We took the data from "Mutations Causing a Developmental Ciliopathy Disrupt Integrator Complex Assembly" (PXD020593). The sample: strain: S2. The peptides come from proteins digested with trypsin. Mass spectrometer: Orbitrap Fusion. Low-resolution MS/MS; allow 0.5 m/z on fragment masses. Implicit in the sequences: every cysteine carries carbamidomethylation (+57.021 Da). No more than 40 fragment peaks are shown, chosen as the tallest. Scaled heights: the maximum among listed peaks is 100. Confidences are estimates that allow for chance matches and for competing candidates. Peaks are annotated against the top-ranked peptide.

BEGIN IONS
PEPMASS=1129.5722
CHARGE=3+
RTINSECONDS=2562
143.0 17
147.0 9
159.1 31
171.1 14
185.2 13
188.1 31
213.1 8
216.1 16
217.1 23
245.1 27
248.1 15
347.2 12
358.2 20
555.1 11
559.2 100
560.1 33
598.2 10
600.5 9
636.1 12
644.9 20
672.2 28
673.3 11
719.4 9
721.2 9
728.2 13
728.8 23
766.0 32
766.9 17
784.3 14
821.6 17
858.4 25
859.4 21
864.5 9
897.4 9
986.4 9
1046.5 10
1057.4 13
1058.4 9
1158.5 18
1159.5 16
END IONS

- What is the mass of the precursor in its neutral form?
  3385.695 Da, found by subtracting 1.00728 from the m/z and multiplying the difference by 3.

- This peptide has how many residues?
  Peptide length = 29 residues.

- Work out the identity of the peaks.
  - 147.0: y1
- 159.1: immonium W
- 188.1: a2
- 216.1: b2
- 248.1: y2
- 347.2: y3
- 555.1: b5-H2O
- 559.2: y5
- 560.1: y5 isotope
- 672.2: y6
- 673.3: y6 isotope
- 821.6: y14++
- 858.4: y7
- 864.5: b15-H2O++
- 986.4: y8
- 1046.5: y18++
- 1057.4: y9
- 1158.5: y10
- 1159.5: y10 isotope

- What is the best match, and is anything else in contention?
  NTPFLYDLVMTHALEWPSLTAQWLPDVTK
Match confidence: 99%